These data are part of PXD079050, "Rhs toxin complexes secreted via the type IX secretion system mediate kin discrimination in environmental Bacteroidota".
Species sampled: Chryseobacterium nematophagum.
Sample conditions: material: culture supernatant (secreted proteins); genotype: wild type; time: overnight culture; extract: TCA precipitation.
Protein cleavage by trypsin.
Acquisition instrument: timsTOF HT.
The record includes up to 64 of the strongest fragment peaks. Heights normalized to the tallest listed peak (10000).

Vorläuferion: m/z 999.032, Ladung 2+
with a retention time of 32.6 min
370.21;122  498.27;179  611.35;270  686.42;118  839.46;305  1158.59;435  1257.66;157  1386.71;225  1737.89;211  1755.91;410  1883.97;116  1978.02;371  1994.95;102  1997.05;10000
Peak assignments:
- 686.42: y6
- 1158.59: y10
- 1257.66: y11 +V
- 1386.71: y12 +Q[Deamidated]
- 1755.91: y15 +QQI
- 1883.97: y16 +Q
- 370.21: b3 +LQQ
- 498.27: b4 +Q
- 611.35: b5 +I
- 839.46: b7 +Q[Deamidated]V
- 1737.89: y15-H2O
- 1997.05: parent
What it could be:
  LQQQIQ[Deamidated]VGNDWTNKPVK (prob. 0.80)
  IQQQIQ[Deamidated]VGNDWTNKPVK (prob. 0.15)
Observed mass: 1996.049 Da